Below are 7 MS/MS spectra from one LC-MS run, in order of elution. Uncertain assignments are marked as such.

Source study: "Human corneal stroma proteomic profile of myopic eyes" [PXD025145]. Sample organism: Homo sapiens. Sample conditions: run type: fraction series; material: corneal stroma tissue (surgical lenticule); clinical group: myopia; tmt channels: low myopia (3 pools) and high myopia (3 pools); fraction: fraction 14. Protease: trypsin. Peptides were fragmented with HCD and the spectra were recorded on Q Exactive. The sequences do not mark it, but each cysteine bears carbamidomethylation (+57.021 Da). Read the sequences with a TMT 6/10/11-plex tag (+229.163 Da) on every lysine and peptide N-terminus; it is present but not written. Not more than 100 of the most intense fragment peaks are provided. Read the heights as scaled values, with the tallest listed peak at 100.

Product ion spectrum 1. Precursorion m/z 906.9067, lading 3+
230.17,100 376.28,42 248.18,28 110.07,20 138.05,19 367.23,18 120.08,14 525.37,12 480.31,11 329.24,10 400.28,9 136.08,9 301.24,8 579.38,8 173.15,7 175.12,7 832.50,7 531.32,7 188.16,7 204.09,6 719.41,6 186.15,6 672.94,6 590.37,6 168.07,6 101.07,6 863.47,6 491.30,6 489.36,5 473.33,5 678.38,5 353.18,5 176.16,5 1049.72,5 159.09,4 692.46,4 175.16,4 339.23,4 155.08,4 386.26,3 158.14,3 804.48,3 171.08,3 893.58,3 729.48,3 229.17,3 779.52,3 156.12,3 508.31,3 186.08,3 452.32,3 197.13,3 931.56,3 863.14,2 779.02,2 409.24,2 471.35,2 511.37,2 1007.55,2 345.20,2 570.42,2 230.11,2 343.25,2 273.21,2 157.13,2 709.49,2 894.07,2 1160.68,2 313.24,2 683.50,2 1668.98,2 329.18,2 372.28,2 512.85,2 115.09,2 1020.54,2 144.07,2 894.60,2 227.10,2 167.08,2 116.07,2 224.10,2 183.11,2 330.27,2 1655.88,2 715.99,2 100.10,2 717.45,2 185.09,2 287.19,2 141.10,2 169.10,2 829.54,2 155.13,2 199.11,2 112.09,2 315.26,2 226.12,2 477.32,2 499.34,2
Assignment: HIVLKPPTIVTQVIEVN(+0.98)K at M+2
P(correct): 90%
Theoretical neutral mass: 2715.6871 Da
Cleavages seen: 15 of 17
Residues the ladder does not order: P6-T8
Marked peaks: [(376.28, "y1"), (491.30, "y2"), (590.37, "y3"), (719.41, "y4"), (832.50, "y5"), (931.56, "y6"), (1160.68, "y8"), (367.23, "b1"), (480.31, "b2"), (579.38, "b3"), (692.46, "b4"), (1049.72, "b5"), (525.37, "b5(2+)"), (672.94, "b8(2+)"), (729.48, "b9(2+)"), (779.02, "b10(2+)"), (829.54, "b11(2+)"), (339.23, "a1"), (452.32, "a2"), (329.18, "internal VTQ"), (409.24, "internal PPTI"), (508.31, "internal PPTIV"), (570.42, "internal VLK"), (683.50, "internal IVLK"), (101.07, "immonium Q"), (110.07, "immonium H"), (230.17, "intact tag"), (779.52, "b10(2+) iso1")]

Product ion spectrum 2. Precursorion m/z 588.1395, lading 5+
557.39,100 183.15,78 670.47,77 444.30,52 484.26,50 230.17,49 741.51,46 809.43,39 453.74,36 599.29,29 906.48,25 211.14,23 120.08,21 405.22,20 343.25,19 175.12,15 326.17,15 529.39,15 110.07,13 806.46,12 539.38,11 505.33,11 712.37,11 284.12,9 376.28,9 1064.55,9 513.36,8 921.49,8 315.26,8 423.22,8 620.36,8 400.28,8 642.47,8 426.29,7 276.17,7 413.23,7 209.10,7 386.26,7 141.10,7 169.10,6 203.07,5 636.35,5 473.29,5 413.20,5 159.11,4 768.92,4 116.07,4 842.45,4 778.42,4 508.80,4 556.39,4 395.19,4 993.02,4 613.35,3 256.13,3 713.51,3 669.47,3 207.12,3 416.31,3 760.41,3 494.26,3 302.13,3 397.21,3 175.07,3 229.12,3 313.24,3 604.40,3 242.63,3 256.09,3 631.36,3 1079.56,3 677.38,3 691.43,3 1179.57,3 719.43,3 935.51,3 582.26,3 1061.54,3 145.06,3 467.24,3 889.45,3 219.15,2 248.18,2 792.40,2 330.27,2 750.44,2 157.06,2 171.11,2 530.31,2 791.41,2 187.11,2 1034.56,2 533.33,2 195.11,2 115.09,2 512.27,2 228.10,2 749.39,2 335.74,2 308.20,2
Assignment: LTLLAPLN(+0.98)SVFKDGTPPIDAHTR at M+1
P(correct): 90%
Theoretical neutral mass: 2934.6584 Da
Cleavages seen: 19 of 22
Residues the ladder does not order: P6-L7, S9-V10, G14-T15
Marked peaks: [(175.12, "y1"), (276.17, "y2"), (413.23, "y3"), (207.12, "y3(2+)"), (484.26, "y4"), (242.63, "y4(2+)"), (599.29, "y5"), (712.37, "y6"), (809.43, "y7"), (405.22, "y7(2+)"), (906.48, "y8"), (453.74, "y8(2+)"), (1064.55, "y10"), (1179.57, "y11"), (768.92, "y12(2+)"), (842.45, "y13(2+)"), (935.51, "y15(2+)"), (993.02, "y16(2+)"), (343.25, "b1"), (444.30, "b2"), (557.39, "b3"), (670.47, "b4"), (741.51, "b5"), (467.24, "y4-NH3"), (582.26, "y5-NH3"), (791.41, "y7-H2O"), (792.40, "y7-NH3"), (889.45, "y8-NH3"), (760.41, "y12-NH3(2+)"), (426.29, "b2-H2O"), (539.38, "b3-H2O"), (315.26, "a1"), (416.31, "a2"), (529.39, "a3"), (642.47, "a4"), (713.51, "a5"), (141.10, "internal AP-CO"), (159.11, "internal SV-CO"), (169.10, "internal AP"), (175.07, "internal N(+0.98)S-CO"), (183.15, "internal PL-CO"), (187.11, "internal SV"), (195.11, "internal PP"), (203.07, "internal N(+0.98)S"), (209.10, "internal AH"), (211.14, "internal PL"), (229.12, "internal LN(+0.98)"), (256.13, "internal GTP"), (284.12, "internal N(+0.98)SV-H2O"), (302.13, "internal N(+0.98)SV"), (308.20, "internal PPI"), (326.17, "internal PLN(+0.98)"), (397.21, "internal APLN(+0.98)"), (413.20, "internal PLN(+0.98)S"), (423.22, "internal PPID"), (473.29, "internal KD"), (494.26, "internal PPIDA"), (505.33, "internal FK"), (512.27, "internal PLN(+0.98)SV"), (530.31, "internal KDG"), (604.40, "internal VFK"), (620.36, "internal FKD"), (631.36, "internal KDGT"), (677.38, "internal FKDG"), (691.43, "internal SVFK"), (719.43, "internal VFKD"), (110.07, "immonium H"), (120.08, "immonium F"), (230.17, "intact tag")]

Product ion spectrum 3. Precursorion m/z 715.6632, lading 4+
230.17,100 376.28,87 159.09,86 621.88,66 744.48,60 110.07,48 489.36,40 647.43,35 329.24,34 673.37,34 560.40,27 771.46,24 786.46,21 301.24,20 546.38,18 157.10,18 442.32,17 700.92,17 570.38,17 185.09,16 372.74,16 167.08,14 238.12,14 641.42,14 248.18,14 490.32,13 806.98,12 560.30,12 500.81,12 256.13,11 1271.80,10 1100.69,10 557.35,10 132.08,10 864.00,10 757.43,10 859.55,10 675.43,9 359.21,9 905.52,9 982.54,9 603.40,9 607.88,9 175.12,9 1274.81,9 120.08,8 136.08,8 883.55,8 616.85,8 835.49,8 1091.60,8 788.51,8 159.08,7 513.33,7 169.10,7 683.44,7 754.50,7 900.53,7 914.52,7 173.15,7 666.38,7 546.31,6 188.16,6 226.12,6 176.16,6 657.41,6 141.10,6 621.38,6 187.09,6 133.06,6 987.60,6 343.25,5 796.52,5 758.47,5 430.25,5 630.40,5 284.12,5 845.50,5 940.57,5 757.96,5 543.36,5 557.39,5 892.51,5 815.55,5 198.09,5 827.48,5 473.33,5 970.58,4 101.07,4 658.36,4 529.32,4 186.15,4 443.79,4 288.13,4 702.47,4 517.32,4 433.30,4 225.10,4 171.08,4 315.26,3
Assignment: EAVKNLEWIAGGTWTPSALK at M+1
P(correct): 99%
Theoretical neutral mass: 2857.6311 Da
Cleavages seen: 17 of 19
Residues the ladder does not order: W8-I9, W14-T15
Marked peaks: [(376.28, "y1"), (489.36, "y2"), (560.40, "y3"), (647.43, "y4"), (744.48, "y5"), (372.74, "y5(2+)"), (359.21, "b1"), (430.25, "b2"), (529.32, "b3"), (443.79, "b4(2+)"), (500.81, "b5(2+)"), (557.35, "b6(2+)"), (621.88, "b7(2+)"), (771.46, "b9(2+)"), (806.98, "b10(2+)"), (835.49, "b11(2+)"), (864.00, "b12(2+)"), (914.52, "b13(2+)"), (630.40, "y4-NH3"), (905.52, "b13-H2O(2+)"), (238.12, "internal PSA-H2O"), (256.13, "internal PSA"), (159.09, "immonium W"), (230.17, "intact tag")]

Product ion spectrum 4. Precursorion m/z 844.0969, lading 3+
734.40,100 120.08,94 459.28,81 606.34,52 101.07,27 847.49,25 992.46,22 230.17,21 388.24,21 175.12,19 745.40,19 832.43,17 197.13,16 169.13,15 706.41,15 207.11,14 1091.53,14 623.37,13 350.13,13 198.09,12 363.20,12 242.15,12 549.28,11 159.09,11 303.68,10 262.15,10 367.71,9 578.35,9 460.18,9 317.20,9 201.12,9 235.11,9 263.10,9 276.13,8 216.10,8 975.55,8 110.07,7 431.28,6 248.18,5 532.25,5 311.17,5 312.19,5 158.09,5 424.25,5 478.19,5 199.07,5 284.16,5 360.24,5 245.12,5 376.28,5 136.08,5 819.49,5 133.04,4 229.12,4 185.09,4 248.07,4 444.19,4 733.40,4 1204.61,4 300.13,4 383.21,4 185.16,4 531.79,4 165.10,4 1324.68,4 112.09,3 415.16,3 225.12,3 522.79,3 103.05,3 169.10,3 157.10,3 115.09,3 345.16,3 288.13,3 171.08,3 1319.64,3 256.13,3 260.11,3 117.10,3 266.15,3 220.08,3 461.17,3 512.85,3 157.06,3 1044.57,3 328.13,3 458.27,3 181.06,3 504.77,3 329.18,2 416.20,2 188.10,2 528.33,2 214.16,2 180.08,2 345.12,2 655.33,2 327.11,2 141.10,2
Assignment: SAAFQIQSFDIVCSPVWTSR at M+2
P(correct): 99%
Theoretical neutral mass: 2527.2732 Da
Cleavages seen: 17 of 19
Residues the ladder does not order: S8-F9, P15-V16
Marked peaks: [(175.12, "y1"), (262.15, "y2"), (363.20, "y3"), (549.28, "y4"), (745.40, "y6"), (832.43, "y7"), (992.46, "y8"), (1091.53, "y9"), (1204.61, "y10"), (1319.64, "y11"), (317.20, "b1"), (388.24, "b2"), (459.28, "b3"), (606.34, "b4"), (734.40, "b5"), (847.49, "b6"), (975.55, "b7"), (1324.68, "b10"), (158.09, "y1-NH3"), (245.12, "y2-NH3"), (532.25, "y4-NH3"), (1044.57, "b8-H2O"), (360.24, "a2"), (431.28, "a3"), (578.35, "a4"), (706.41, "a5"), (819.49, "a6"), (157.10, "internal SP-CO"), (169.13, "internal PV-CO"), (185.09, "internal SP"), (188.10, "internal QS-CO"), (197.13, "internal PV"), (198.09, "internal QS-H2O"), (201.12, "internal DI-CO"), (207.11, "internal SF-CO"), (214.16, "internal QI-CO"), (216.10, "internal QS"), (220.08, "internal CS-CO"), (229.12, "internal DI"), (235.11, "internal SF"), (242.15, "internal QI"), (248.07, "internal CS"), (260.11, "internal VC"), (263.10, "internal FD"), (266.15, "internal SPV-H2O"), (276.13, "internal FQ"), (284.16, "internal SPV"), (288.13, "internal WT"), (311.17, "internal IQS-H2O"), (327.11, "internal CSP-H2O"), (329.18, "internal IQS"), (345.12, "internal CSP"), (350.13, "internal SFD"), (383.21, "internal PVW"), (444.19, "internal VCSP"), (478.19, "internal QSFD"), (101.07, "immonium Q"), (112.09, "immonium R-NH3"), (120.08, "immonium F"), (133.04, "immonium C(cam)"), (159.09, "immonium W"), (230.17, "intact tag")]

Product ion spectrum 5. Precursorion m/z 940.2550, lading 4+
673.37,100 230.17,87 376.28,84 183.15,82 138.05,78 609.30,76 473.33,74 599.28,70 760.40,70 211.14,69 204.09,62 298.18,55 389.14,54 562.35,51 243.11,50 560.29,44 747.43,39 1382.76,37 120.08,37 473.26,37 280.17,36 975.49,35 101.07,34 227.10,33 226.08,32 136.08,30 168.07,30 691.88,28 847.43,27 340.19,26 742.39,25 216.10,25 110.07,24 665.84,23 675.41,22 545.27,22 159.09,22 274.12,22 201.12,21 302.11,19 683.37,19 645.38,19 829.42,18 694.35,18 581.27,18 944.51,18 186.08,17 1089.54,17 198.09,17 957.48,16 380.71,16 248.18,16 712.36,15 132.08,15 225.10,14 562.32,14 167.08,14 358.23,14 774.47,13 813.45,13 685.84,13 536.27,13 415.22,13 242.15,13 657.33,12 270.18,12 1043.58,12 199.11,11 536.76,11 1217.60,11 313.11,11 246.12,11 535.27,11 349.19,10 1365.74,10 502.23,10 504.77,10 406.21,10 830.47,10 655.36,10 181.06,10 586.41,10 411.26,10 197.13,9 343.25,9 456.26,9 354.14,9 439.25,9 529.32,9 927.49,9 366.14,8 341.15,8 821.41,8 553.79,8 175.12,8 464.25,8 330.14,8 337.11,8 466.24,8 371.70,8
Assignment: QDSLSSQNQLGVLPLSWDIPELVNM(+15.99)GQWK at M+1
P(correct): 70%
Other contenders: QDSLSSQNQLGVLP(+15.99)LSWDIPELVNMGQWK at M+1 (5%); QDSLSSQNQLGVLPLSWDIP(+15.99)ELVNMGQWK at M+1 (5%)
Marked peaks, assuming the first: [(376.28, "y1"), (562.35, "y2"), (747.43, "y4"), (358.23, "b1"), (473.26, "b2"), (560.29, "b3"), (673.37, "b4"), (760.40, "b5"), (847.43, "b6"), (975.49, "b7"), (1089.54, "b8"), (1217.60, "b9"), (830.47, "y5-CH4SO"), (944.51, "y6-CH4SO"), (1043.58, "y7-CH4SO"), (1382.76, "y10-CH4SO"), (655.36, "b4-H2O"), (742.39, "b5-H2O"), (829.42, "b6-H2O"), (957.48, "b7-H2O"), (645.38, "a4"), (270.18, "internal LGV"), (280.17, "internal PLS-H2O"), (298.18, "internal PLS"), (330.14, "internal SQN"), (340.19, "internal IPE"), (389.14, "internal SWD"), (411.26, "internal LPLS"), (439.25, "internal PELV"), (502.23, "internal LSWD"), (599.28, "internal PLSWD"), (712.36, "internal PLSWDI"), (101.07, "immonium Q"), (159.09, "immonium W"), (230.17, "intact tag")]

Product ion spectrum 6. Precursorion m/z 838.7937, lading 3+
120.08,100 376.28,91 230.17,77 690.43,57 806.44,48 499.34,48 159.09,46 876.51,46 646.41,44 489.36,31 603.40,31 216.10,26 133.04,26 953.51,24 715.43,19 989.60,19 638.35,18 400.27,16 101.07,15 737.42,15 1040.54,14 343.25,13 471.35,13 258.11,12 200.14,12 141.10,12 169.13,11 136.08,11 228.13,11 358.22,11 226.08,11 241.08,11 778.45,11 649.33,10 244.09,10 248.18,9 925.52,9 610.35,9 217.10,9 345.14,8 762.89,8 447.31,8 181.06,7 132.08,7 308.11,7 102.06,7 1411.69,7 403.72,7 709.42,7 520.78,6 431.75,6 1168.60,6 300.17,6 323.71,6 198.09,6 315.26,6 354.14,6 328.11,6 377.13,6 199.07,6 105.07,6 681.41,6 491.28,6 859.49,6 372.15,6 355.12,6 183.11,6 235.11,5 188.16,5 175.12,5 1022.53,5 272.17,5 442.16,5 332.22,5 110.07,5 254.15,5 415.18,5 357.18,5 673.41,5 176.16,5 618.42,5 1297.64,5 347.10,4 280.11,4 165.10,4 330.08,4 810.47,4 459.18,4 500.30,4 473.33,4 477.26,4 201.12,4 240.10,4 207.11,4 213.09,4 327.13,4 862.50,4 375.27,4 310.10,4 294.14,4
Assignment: LGVFCFSQENIIWSNLK at M+1
P(correct): 99%
Theoretical neutral mass: 2512.3554 Da
Cleavages seen: 16 of 16
Residues the ladder does not order: none
Marked peaks: [(376.28, "y1"), (489.36, "y2"), (603.40, "y3"), (690.43, "y4"), (876.51, "y5"), (989.60, "y6"), (737.42, "y10(2+)"), (343.25, "b1"), (400.27, "b2"), (499.34, "b3"), (646.41, "b4"), (806.44, "b5"), (953.51, "b6"), (1040.54, "b7"), (1168.60, "b8"), (1297.64, "b9"), (1411.69, "b10"), (673.41, "y4-NH3"), (859.49, "y5-NH3"), (1022.53, "b7-H2O"), (315.26, "a1"), (471.35, "a3"), (618.42, "a4"), (778.45, "a5"), (925.52, "a6"), (198.09, "internal SQ-H2O"), (200.14, "internal NI-CO"), (207.11, "internal FS-CO"), (216.10, "internal SQ"), (217.10, "internal FS-H2O"), (226.08, "internal EN-H2O"), (228.13, "internal NI"), (235.11, "internal FS"), (240.10, "internal QE-H2O"), (244.09, "internal EN"), (258.11, "internal QE"), (272.17, "internal IW-CO"), (280.11, "internal FC-CO"), (300.17, "internal IW"), (308.11, "internal FC"), (327.13, "internal SQE-H2O"), (345.14, "internal SQE"), (354.14, "internal QEN-H2O"), (357.18, "internal ENI"), (372.15, "internal QEN"), (459.18, "internal SQEN"), (101.07, "immonium Q"), (102.06, "immonium E"), (120.08, "immonium F"), (133.04, "immonium C(cam)"), (159.09, "immonium W"), (230.17, "intact tag")]

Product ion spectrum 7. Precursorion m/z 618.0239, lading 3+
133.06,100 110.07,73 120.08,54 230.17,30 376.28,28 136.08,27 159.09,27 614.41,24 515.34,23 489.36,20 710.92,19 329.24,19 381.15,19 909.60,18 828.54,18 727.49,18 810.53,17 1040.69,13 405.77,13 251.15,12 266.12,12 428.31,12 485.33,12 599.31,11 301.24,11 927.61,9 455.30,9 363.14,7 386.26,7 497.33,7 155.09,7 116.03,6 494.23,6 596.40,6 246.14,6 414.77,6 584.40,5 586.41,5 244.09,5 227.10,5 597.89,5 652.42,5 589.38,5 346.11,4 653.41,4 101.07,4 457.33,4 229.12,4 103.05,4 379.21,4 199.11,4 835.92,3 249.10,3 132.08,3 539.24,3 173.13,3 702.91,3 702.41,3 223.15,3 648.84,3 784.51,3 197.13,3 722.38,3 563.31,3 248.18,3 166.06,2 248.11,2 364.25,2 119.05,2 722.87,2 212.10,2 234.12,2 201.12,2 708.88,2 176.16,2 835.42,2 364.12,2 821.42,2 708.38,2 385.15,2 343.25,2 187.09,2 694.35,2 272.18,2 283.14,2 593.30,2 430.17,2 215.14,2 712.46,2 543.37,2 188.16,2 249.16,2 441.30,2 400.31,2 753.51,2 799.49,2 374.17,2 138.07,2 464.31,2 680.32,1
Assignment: VVSVLTVLHQDWLN
P(correct): 99%
Theoretical neutral mass: 1851.0457 Da
Cleavages seen: 13 of 13
Cleavage: one end was not made by the enzyme
Residues the ladder does not order: none
Marked peaks: [(133.06, "y1"), (246.14, "y2"), (329.24, "b1"), (428.31, "b2"), (515.34, "b3"), (614.41, "b4"), (727.49, "b5"), (828.54, "b6"), (927.61, "b7"), (1040.69, "b8"), (589.38, "b9(2+)"), (653.41, "b10(2+)"), (710.92, "b11(2+)"), (116.03, "y1-NH3"), (229.12, "y2-NH3"), (497.33, "b3-H2O"), (596.40, "b4-H2O"), (810.53, "b6-H2O"), (909.60, "b7-H2O"), (702.41, "b11-NH3(2+)"), (301.24, "a1"), (400.31, "a2"), (586.41, "a4"), (173.13, "internal TV-CO"), (197.13, "internal LT-H2O"), (201.12, "internal TV"), (215.14, "internal LT"), (223.15, "internal LH-CO"), (244.09, "internal QD"), (251.15, "internal LH"), (266.12, "internal HQ"), (379.21, "internal LHQ"), (381.15, "internal HQD"), (430.17, "internal QDW"), (494.23, "internal LHQD"), (101.07, "immonium Q"), (110.07, "immonium H"), (159.09, "immonium W"), (230.17, "intact tag"), (702.91, "b11-NH3(2+) iso1")]